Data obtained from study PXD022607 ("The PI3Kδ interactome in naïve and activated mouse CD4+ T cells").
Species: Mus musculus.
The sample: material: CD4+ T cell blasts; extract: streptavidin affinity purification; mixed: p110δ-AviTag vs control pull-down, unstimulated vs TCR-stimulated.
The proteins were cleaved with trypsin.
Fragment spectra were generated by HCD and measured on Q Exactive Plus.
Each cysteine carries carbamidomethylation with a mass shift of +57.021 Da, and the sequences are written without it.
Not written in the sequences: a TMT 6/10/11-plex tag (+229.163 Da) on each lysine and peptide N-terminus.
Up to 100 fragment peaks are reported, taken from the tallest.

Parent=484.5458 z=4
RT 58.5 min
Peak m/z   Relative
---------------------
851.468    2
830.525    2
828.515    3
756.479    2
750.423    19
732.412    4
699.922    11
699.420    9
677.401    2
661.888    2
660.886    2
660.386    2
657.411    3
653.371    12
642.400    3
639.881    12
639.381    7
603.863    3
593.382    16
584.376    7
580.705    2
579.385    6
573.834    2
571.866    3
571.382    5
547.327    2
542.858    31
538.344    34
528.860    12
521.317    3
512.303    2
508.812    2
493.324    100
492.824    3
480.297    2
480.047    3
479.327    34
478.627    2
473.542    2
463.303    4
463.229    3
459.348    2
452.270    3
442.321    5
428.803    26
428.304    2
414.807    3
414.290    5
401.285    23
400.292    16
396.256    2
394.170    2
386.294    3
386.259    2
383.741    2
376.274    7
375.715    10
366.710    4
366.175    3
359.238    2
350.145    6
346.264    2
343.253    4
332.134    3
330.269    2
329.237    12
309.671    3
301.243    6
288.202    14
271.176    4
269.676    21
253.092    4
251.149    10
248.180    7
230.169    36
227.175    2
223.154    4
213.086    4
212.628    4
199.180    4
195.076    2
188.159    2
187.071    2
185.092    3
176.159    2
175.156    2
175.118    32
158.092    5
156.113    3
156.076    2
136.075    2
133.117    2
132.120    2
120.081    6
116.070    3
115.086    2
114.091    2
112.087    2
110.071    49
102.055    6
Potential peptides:
#1 VLKGEVTPDHLIR [firm, 99%]
Modified residues: only the fixed ones
Monoisotopic mass: 1934.1719 Da
Matched intensity: 73%
Cleavages seen: 12 of 12
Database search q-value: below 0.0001
Neutral mass: 1934.154 Da
Order taken from the database: none
Peak identities: 102.055 (imm E) | 110.071 (imm H) | 112.087 (imm R-NH3) | 158.092 (y1-NH3) | 175.118 (y1) | 185.092 (int. PD-CO) | 187.071 (int. GE) | 199.180 (int. LI-CO) | 213.086 (int. PD) | 223.154 (int. HL-CO) | 227.175 (int. LI) | 230.169 (intact tag) | 251.149 (int. HL) | 253.092 (int. DH) | 269.676 (y4²⁺) | 271.176 (y2-NH3) | 288.202 (y2) | 301.243 (a1) | 329.237 (b1) | 350.145 (int. PDH) | 366.175 (int. DHL) | 366.710 (y6-H2O²⁺) | 375.715 (y6²⁺) | 400.292 (b3²⁺) | 401.285 (y3) | 428.803 (b4²⁺) | 442.321 (b2) | 463.229 (int. PDHL) | 480.047 (p-H2O⁴⁺) | 480.297 (p-H2O⁴⁺ 13C) | 493.324 (b5²⁺) | 512.303 (b10³⁺) | 521.317 (y4-NH3) | 538.344 (y4) | 542.858 (b6²⁺) | 584.376 (b7-H2O²⁺) | 593.382 (b7²⁺) | 653.371 (y5) | 657.411 (int. LKGE) | 699.420 (b9²⁺) | 699.922 (b9²⁺ 13C) | 732.412 (y6-H2O) | 750.423 (y6) | 851.468 (y7)